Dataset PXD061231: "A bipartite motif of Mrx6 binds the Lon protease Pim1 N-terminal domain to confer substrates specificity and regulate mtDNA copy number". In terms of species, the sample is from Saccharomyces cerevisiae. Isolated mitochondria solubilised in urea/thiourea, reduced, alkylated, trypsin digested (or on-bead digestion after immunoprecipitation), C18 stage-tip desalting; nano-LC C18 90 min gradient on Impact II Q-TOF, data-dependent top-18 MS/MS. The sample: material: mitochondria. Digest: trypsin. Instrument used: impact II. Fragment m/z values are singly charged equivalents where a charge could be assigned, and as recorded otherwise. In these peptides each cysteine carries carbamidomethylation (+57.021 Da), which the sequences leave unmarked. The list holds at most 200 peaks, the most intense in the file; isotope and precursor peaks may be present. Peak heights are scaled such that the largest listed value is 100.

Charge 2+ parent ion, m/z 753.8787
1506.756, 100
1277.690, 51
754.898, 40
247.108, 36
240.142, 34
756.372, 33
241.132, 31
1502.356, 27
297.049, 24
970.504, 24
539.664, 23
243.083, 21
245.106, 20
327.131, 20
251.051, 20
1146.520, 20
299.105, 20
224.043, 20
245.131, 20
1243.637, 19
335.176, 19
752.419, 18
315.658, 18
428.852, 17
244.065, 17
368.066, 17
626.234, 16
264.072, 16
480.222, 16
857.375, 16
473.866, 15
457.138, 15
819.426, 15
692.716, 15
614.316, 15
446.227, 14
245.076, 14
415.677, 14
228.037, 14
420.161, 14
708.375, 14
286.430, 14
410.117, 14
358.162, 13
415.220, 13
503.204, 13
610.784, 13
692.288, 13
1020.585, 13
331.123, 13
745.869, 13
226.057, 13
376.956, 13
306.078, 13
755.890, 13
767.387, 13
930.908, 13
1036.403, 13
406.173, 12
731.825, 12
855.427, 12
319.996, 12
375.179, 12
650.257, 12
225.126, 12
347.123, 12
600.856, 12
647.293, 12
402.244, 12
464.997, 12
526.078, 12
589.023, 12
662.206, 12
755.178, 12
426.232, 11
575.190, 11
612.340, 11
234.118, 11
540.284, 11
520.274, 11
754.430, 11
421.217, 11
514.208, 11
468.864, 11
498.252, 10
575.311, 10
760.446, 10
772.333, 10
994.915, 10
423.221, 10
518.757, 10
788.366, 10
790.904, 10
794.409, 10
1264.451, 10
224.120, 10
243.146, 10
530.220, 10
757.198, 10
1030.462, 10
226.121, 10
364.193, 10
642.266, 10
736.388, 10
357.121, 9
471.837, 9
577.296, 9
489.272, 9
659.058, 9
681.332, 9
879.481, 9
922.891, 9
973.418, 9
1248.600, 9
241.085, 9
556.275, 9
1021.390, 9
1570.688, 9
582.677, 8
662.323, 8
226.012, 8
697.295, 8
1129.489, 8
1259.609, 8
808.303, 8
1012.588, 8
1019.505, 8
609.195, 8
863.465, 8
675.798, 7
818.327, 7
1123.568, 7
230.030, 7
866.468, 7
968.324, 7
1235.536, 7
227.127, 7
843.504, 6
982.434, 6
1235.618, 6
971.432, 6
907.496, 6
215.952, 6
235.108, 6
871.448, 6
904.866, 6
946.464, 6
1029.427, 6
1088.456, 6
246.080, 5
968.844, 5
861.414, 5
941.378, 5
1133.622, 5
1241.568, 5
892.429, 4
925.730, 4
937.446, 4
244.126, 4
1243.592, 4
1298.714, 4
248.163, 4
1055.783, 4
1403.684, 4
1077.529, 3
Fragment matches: 248.163 y2, 907.496 y7, 1020.585 y8, 575.311 y9²⁺, 1277.690 y10, 1146.520 b9, 1259.609 b10, 1129.489 b9-NH3, 1506.756 parent
Proposed sequence: NDQELFRNELTK (90%)
Mods: none | Precursor error: -3.0 ppm | Matched intensity: 11% | Species: Saccharomyces cerevisiae | Order not fixed by the main ion series: N1-D2, F6-E9, T11-K12